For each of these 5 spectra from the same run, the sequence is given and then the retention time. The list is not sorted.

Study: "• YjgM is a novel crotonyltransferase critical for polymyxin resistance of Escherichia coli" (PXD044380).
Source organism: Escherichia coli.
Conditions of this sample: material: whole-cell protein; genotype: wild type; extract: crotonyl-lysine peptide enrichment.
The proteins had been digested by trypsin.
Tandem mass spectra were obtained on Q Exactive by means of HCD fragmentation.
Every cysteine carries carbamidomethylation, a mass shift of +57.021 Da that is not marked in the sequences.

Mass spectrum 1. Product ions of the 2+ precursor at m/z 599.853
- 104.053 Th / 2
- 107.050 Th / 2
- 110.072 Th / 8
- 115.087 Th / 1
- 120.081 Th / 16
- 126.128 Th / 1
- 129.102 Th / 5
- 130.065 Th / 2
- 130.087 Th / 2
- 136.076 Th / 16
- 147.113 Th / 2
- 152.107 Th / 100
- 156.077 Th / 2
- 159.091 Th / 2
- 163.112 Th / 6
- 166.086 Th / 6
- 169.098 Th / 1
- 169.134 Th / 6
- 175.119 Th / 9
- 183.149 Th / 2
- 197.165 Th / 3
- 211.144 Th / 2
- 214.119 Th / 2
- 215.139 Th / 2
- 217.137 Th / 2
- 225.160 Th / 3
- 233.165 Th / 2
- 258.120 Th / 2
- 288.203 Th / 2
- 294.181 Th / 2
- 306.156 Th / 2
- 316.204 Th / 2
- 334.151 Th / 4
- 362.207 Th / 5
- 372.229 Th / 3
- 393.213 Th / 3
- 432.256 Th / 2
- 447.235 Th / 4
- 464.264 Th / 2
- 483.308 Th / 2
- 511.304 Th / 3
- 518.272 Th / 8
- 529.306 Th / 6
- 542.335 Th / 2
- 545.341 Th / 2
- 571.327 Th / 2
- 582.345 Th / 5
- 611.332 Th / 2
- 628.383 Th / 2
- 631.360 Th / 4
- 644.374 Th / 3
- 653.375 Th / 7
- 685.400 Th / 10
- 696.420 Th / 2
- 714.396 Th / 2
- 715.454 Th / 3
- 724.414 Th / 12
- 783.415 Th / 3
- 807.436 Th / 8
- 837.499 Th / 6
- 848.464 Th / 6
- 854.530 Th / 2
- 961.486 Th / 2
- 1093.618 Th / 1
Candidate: LFLHAAALK(cr)F (confidence 90%)
Assignments:
- 104.053 Th / 2 (?)
- 107.050 Th / 2 (?)
- 110.072 Th / 8 (H immonium)
- 115.087 Th / 1 (?)
- 120.081 Th / 16 (F immonium)
- 126.128 Th / 1 (?)
- 129.102 Th / 5 (?)
- 130.065 Th / 2 (?)
- 130.087 Th / 2 (?)
- 136.076 Th / 16 (?)
- 147.113 Th / 2 (?)
- 152.107 Th / 100 (?)
- 156.077 Th / 2 (?)
- 159.091 Th / 2 (?)
- 163.112 Th / 6 (?)
- 166.086 Th / 6 (y(1)+)
- 169.098 Th / 1 (?)
- 169.134 Th / 6 (?)
- 175.119 Th / 9 (?)
- 183.149 Th / 2 (?)
- 197.165 Th / 3 (?)
- 211.144 Th / 2 (?)
- 214.119 Th / 2 (internal AAA)
- 215.139 Th / 2 (?)
- 217.137 Th / 2 (?)
- 225.160 Th / 3 (?)
- 233.165 Th / 2 (a(2)+)
- 258.120 Th / 2 (?)
- 288.203 Th / 2 (?)
- 294.181 Th / 2 (?)
- 306.156 Th / 2 (?)
- 316.204 Th / 2 (?)
- 334.151 Th / 4 (?)
- 362.207 Th / 5 (y(2)+)
- 372.229 Th / 3 (?)
- 393.213 Th / 3 (?)
- 432.256 Th / 2 (?)
- 447.235 Th / 4 (?)
- 464.264 Th / 2 (?)
- 483.308 Th / 2 (a(4)+)
- 511.304 Th / 3 (b(4)+)
- 518.272 Th / 8 (?)
- 529.306 Th / 6 (y(4)-NH3+)
- 542.335 Th / 2 (?)
- 545.341 Th / 2 (?)
- 571.327 Th / 2 (?)
- 582.345 Th / 5 (b(5)+)
- 611.332 Th / 2 (?)
- 628.383 Th / 2 (?)
- 631.360 Th / 4 (?)
- 644.374 Th / 3 (?)
- 653.375 Th / 7 (b(6)+)
- 685.400 Th / 10 (?)
- 696.420 Th / 2 (a(7)+)
- 714.396 Th / 2 (?)
- 715.454 Th / 3 (?)
- 724.414 Th / 12 (b(7)+)
- 783.415 Th / 3 (?)
- 807.436 Th / 8 (?)
- 837.499 Th / 6 (b(8)+)
- 848.464 Th / 6 (?)
- 854.530 Th / 2 (?)
- 961.486 Th / 2 (?)
- 1093.618 Th / 1 (?)
Recorded at 43.4 min

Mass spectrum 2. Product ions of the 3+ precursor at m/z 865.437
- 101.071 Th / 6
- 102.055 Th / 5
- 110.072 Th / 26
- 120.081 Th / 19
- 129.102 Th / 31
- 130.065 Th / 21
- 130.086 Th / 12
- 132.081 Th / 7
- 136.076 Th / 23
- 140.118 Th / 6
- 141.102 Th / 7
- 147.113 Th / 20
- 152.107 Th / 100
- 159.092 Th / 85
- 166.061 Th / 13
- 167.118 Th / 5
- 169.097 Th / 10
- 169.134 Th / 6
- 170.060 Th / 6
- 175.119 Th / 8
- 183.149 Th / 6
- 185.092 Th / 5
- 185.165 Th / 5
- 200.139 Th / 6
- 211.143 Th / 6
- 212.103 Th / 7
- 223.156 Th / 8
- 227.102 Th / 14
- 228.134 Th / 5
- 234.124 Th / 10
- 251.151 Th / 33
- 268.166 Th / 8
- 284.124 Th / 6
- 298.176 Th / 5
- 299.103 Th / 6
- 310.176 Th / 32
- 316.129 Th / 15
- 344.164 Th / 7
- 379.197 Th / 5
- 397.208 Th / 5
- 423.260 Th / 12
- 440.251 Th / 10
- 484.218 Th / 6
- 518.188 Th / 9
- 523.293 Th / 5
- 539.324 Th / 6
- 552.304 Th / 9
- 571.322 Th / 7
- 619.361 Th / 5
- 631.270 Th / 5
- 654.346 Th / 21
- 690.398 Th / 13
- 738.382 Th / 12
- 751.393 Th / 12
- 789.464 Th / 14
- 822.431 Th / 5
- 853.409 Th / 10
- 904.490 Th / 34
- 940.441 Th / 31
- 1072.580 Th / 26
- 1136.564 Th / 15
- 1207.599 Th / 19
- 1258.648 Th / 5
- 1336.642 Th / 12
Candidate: IHPLSAAVDPAWEAK(cr)SDWEIYK (confidence 90%)
Assignments:
- 101.071 Th / 6 (?)
- 102.055 Th / 5 (E immonium)
- 110.072 Th / 26 (H immonium)
- 120.081 Th / 19 (?)
- 129.102 Th / 31 (y(1)-H2O+)
- 130.065 Th / 21 (?)
- 130.086 Th / 12 (y(1)-NH3+)
- 132.081 Th / 7 (?)
- 136.076 Th / 23 (Y immonium)
- 140.118 Th / 6 (?)
- 141.102 Th / 7 (internal PA-CO)
- 147.113 Th / 20 (y(1)+)
- 152.107 Th / 100 (?)
- 159.092 Th / 85 (W immonium)
- 166.061 Th / 13 (?)
- 167.118 Th / 5 (?)
- 169.097 Th / 10 (internal PA)
- 169.134 Th / 6 (?)
- 170.060 Th / 6 (?)
- 175.119 Th / 8 (?)
- 183.149 Th / 6 (internal PL-CO)
- 185.092 Th / 5 (?)
- 185.165 Th / 5 (?)
- 200.139 Th / 6 (?)
- 211.143 Th / 6 (internal PL)
- 212.103 Th / 7 (?)
- 223.156 Th / 8 (a(2)+)
- 227.102 Th / 14 (?)
- 228.134 Th / 5 (?)
- 234.124 Th / 10 (?)
- 251.151 Th / 33 (b(2)+)
- 268.166 Th / 8 (internal AK(cr))
- 284.124 Th / 6 (internal DPA)
- 298.176 Th / 5 (internal PLS)
- 299.103 Th / 6 (?)
- 310.176 Th / 32 (y(2)+)
- 316.129 Th / 15 (internal WE)
- 344.164 Th / 7 (?)
- 379.197 Th / 5 (internal EAK(cr)-H2O)
- 397.208 Th / 5 (internal EAK(cr))
- 423.260 Th / 12 (y(3)+)
- 440.251 Th / 10 (internal PLSAA)
- 484.218 Th / 6 (internal PAWE)
- 518.188 Th / 9 (internal SDWE)
- 523.293 Th / 5 (?)
- 539.324 Th / 6 (?)
- 552.304 Th / 9 (y(4)+)
- 571.322 Th / 7 (?)
- 619.361 Th / 5 (b(6)+)
- 631.270 Th / 5 (?)
- 654.346 Th / 21 (?)
- 690.398 Th / 13 (b(7)+)
- 738.382 Th / 12 (y(5)+)
- 751.393 Th / 12 (?)
- 789.464 Th / 14 (b(8)+)
- 822.431 Th / 5 (?)
- 853.409 Th / 10 (y(6)+)
- 904.490 Th / 34 (b(9)+)
- 940.441 Th / 31 (y(7)+)
- 1072.580 Th / 26 (b(11)+)
- 1136.564 Th / 15 (y(8)+)
- 1207.599 Th / 19 (y(9)+)
- 1258.648 Th / 5 (b(12)+)
- 1336.642 Th / 12 (y(10)+)
Recorded at 45.2 min

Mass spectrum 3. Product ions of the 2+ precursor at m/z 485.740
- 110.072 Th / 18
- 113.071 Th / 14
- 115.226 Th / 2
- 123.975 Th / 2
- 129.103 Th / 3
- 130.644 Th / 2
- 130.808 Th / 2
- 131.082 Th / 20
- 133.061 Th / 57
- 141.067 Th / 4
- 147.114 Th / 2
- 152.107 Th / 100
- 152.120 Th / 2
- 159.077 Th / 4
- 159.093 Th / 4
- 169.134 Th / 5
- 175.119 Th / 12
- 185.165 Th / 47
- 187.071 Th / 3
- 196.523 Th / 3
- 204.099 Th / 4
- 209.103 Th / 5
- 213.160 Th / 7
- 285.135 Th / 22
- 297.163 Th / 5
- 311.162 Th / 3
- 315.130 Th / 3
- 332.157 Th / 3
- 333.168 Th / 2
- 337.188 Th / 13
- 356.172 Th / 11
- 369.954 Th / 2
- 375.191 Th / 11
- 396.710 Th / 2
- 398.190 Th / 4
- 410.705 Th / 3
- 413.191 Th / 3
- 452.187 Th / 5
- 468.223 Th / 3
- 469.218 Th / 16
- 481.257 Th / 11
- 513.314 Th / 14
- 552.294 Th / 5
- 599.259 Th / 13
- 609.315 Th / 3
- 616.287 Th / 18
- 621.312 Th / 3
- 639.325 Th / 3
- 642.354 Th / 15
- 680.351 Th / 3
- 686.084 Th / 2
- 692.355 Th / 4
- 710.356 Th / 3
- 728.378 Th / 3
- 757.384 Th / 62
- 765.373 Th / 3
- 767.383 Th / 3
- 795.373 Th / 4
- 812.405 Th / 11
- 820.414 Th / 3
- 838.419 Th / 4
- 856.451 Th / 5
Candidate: GTK(cr)FHAGAN (confidence 90%)
Assignments:
- 110.072 Th / 18 (H immonium)
- 113.071 Th / 14 (?)
- 115.226 Th / 2 (?)
- 123.975 Th / 2 (?)
- 129.103 Th / 3 (?)
- 130.644 Th / 2 (?)
- 130.808 Th / 2 (?)
- 131.082 Th / 20 (a(2)+)
- 133.061 Th / 57 (y(1)+)
- 141.067 Th / 4 (b(2)-H2O+)
- 147.114 Th / 2 (?)
- 152.107 Th / 100 (?)
- 152.120 Th / 2 (?)
- 159.077 Th / 4 (b(2)+)
- 159.093 Th / 4 (?)
- 169.134 Th / 5 (?)
- 175.119 Th / 12 (?)
- 185.165 Th / 47 (?)
- 187.071 Th / 3 (y(2)-NH3+)
- 196.523 Th / 3 (?)
- 204.099 Th / 4 (y(2)+)
- 209.103 Th / 5 (?)
- 213.160 Th / 7 (?)
- 285.135 Th / 22 (?)
- 297.163 Th / 5 (?)
- 311.162 Th / 3 (b(5)-H2O++)
- 315.130 Th / 3 (y(4)-NH3+)
- 332.157 Th / 3 (y(4)+)
- 333.168 Th / 2 (?)
- 337.188 Th / 13 (b(3)-H2O+)
- 356.172 Th / 11 (internal FHA)
- 369.954 Th / 2 (?)
- 375.191 Th / 11 (b(7)-H2O++)
- 396.710 Th / 2 (?)
- 398.190 Th / 4 (y(7)-NH3++)
- 410.705 Th / 3 (b(8)-H2O++)
- 413.191 Th / 3 (internal FHAG)
- 452.187 Th / 5 (y(5)-NH3+)
- 468.223 Th / 3 (?)
- 469.218 Th / 16 (y(5)+)
- 481.257 Th / 11 (internal K(cr)FH)
- 513.314 Th / 14 (?)
- 552.294 Th / 5 (internal K(cr)FHA)
- 599.259 Th / 13 (y(6)-NH3+)
- 609.315 Th / 3 (?)
- 616.287 Th / 18 (y(6)+)
- 621.312 Th / 3 (b(5)-H2O+)
- 639.325 Th / 3 (b(5)+)
- 642.354 Th / 15 (?)
- 680.351 Th / 3 (?)
- 686.084 Th / 2 (?)
- 692.355 Th / 4 (b(6)-H2O+)
- 710.356 Th / 3 (b(6)+)
- 728.378 Th / 3 (?)
- 757.384 Th / 62 (?)
- 765.373 Th / 3 (?)
- 767.383 Th / 3 (b(7)+)
- 795.373 Th / 4 (y(7)-NH3+)
- 812.405 Th / 11 (y(7)+)
- 820.414 Th / 3 (b(8)-H2O+)
- 838.419 Th / 4 (b(8)+)
- 856.451 Th / 5 (?)
Recorded at 6.9 min

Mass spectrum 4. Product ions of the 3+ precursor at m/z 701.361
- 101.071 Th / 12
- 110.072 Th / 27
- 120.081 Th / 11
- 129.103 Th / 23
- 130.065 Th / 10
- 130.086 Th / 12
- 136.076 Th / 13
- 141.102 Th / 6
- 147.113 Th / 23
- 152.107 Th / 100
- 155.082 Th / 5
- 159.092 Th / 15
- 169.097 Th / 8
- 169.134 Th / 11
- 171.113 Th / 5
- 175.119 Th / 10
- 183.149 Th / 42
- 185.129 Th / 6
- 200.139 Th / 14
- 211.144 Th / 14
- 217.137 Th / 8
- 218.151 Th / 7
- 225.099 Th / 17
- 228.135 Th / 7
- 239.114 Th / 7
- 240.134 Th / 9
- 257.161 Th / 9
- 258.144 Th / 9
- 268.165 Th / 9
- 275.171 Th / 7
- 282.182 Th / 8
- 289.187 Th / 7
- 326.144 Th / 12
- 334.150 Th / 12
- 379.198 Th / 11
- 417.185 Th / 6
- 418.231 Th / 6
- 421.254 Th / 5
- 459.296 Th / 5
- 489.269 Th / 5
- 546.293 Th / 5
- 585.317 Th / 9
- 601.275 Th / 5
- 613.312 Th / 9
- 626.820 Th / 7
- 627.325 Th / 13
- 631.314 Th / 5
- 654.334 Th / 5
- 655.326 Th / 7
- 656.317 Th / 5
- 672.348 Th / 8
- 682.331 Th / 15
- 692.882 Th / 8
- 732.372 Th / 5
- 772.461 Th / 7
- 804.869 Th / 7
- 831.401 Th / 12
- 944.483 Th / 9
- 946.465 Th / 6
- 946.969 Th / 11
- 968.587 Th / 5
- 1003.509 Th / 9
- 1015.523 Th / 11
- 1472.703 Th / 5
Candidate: PLAVIHAK(cr)DENNWQEAAK (confidence 90%)
Assignments:
- 101.071 Th / 12 (Q immonium)
- 110.072 Th / 27 (H immonium)
- 120.081 Th / 11 (?)
- 129.103 Th / 23 (y(1)-H2O+)
- 130.065 Th / 10 (?)
- 130.086 Th / 12 (y(1)-NH3+)
- 136.076 Th / 13 (?)
- 141.102 Th / 6 (?)
- 147.113 Th / 23 (y(1)+)
- 152.107 Th / 100 (?)
- 155.082 Th / 5 (?)
- 159.092 Th / 15 (W immonium)
- 169.097 Th / 8 (?)
- 169.134 Th / 11 (?)
- 171.113 Th / 5 (?)
- 175.119 Th / 10 (?)
- 183.149 Th / 42 (a(2)+)
- 185.129 Th / 6 (?)
- 200.139 Th / 14 (y(2)-H2O+)
- 211.144 Th / 14 (b(2)+)
- 217.137 Th / 8 (?)
- 218.151 Th / 7 (y(2)+)
- 225.099 Th / 17 (?)
- 228.135 Th / 7 (?)
- 239.114 Th / 7 (?)
- 240.134 Th / 9 (?)
- 257.161 Th / 9 (?)
- 258.144 Th / 9 (?)
- 268.165 Th / 9 (?)
- 275.171 Th / 7 (?)
- 282.182 Th / 8 (b(3)+)
- 289.187 Th / 7 (y(3)+)
- 326.144 Th / 12 (?)
- 334.150 Th / 12 (?)
- 379.198 Th / 11 (?)
- 417.185 Th / 6 (?)
- 418.231 Th / 6 (y(4)+)
- 421.254 Th / 5 (internal AVIH)
- 459.296 Th / 5 (?)
- 489.269 Th / 5 (?)
- 546.293 Th / 5 (y(5)+)
- 585.317 Th / 9 (?)
- 601.275 Th / 5 (?)
- 613.312 Th / 9 (?)
- 626.820 Th / 7 (?)
- 627.325 Th / 13 (?)
- 631.314 Th / 5 (y(16)+++)
- 654.334 Th / 5 (?)
- 655.326 Th / 7 (?)
- 656.317 Th / 5 (?)
- 672.348 Th / 8 (?)
- 682.331 Th / 15 (?)
- 692.882 Th / 8 (?)
- 732.372 Th / 5 (y(6)+)
- 772.461 Th / 7 (?)
- 804.869 Th / 7 (y(13)++)
- 831.401 Th / 12 (?)
- 944.483 Th / 9 (?)
- 946.465 Th / 6 (y(16)++)
- 946.969 Th / 11 (y(16)++ isotope)
- 968.587 Th / 5 (?)
- 1003.509 Th / 9 (?)
- 1015.523 Th / 11 (?)
- 1472.703 Th / 5 (?)
Recorded at 24.4 min

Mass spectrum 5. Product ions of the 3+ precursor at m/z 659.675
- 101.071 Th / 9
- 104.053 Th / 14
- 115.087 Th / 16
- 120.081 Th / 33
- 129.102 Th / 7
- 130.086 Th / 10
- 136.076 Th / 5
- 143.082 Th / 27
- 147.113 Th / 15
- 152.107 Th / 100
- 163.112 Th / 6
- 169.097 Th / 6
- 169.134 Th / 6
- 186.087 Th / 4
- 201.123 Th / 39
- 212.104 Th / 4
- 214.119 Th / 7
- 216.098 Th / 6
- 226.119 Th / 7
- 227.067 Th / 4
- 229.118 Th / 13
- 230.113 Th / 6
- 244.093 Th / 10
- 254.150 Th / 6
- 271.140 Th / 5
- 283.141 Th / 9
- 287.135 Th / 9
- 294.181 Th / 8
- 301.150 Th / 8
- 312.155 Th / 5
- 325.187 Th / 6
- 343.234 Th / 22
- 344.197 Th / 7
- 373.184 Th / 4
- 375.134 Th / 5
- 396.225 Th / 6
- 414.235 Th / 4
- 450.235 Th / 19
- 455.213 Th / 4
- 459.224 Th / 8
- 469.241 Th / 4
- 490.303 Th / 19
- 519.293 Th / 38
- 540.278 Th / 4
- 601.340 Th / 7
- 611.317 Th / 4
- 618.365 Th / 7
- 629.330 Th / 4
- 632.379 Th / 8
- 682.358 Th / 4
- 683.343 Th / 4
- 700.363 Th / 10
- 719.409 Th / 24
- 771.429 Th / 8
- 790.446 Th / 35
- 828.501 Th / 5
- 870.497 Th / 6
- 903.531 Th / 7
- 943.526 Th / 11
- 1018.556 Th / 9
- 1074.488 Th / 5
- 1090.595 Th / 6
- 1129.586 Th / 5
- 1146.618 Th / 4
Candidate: AAASLTNAMQDIATQFK(cr)K (confidence 90%)
Assignments:
- 101.071 Th / 9 (Q immonium)
- 104.053 Th / 14 (M immonium)
- 115.087 Th / 16 (a(2)+)
- 120.081 Th / 33 (F immonium)
- 129.102 Th / 7 (y(1)-H2O+)
- 130.086 Th / 10 (y(1)-NH3+)
- 136.076 Th / 5 (?)
- 143.082 Th / 27 (b(2)+)
- 147.113 Th / 15 (y(1)+)
- 152.107 Th / 100 (?)
- 163.112 Th / 6 (?)
- 169.097 Th / 6 (?)
- 169.134 Th / 6 (?)
- 186.087 Th / 4 (internal NA)
- 201.123 Th / 39 (internal SL)
- 212.104 Th / 4 (internal TQ-H2O)
- 214.119 Th / 7 (b(3)+)
- 216.098 Th / 6 (internal TN)
- 226.119 Th / 7 (?)
- 227.067 Th / 4 (?)
- 229.118 Th / 13 (internal DI)
- 230.113 Th / 6 (internal TQ)
- 244.093 Th / 10 (internal QD)
- 254.150 Th / 6 (?)
- 271.140 Th / 5 (?)
- 283.141 Th / 9 (b(4)-H2O+)
- 287.135 Th / 9 (internal TNA)
- 294.181 Th / 8 (?)
- 301.150 Th / 8 (b(4)+)
- 312.155 Th / 5 (?)
- 325.187 Th / 6 (?)
- 343.234 Th / 22 (y(2)+)
- 344.197 Th / 7 (internal FK(cr))
- 373.184 Th / 4 (?)
- 375.134 Th / 5 (internal MQD)
- 396.225 Th / 6 (b(5)-H2O+)
- 414.235 Th / 4 (b(5)+)
- 450.235 Th / 19 (?)
- 455.213 Th / 4 (?)
- 459.224 Th / 8 (?)
- 469.241 Th / 4 (?)
- 490.303 Th / 19 (y(3)+)
- 519.293 Th / 38 (?)
- 540.278 Th / 4 (?)
- 601.340 Th / 7 (y(4)-NH3+)
- 611.317 Th / 4 (b(7)-H2O+)
- 618.365 Th / 7 (y(4)+)
- 629.330 Th / 4 (b(7)+)
- 632.379 Th / 8 (?)
- 682.358 Th / 4 (b(8)-H2O+)
- 683.343 Th / 4 (b(8)-NH3+)
- 700.363 Th / 10 (b(8)+)
- 719.409 Th / 24 (y(5)+)
- 771.429 Th / 8 (?)
- 790.446 Th / 35 (y(6)+)
- 828.501 Th / 5 (?)
- 870.497 Th / 6 (?)
- 903.531 Th / 7 (y(7)+)
- 943.526 Th / 11 (?)
- 1018.556 Th / 9 (y(8)+)
- 1074.488 Th / 5 (b(11)+)
- 1090.595 Th / 6 (?)
- 1129.586 Th / 5 (y(9)-NH3+)
- 1146.618 Th / 4 (y(9)+)
Recorded at 47.8 min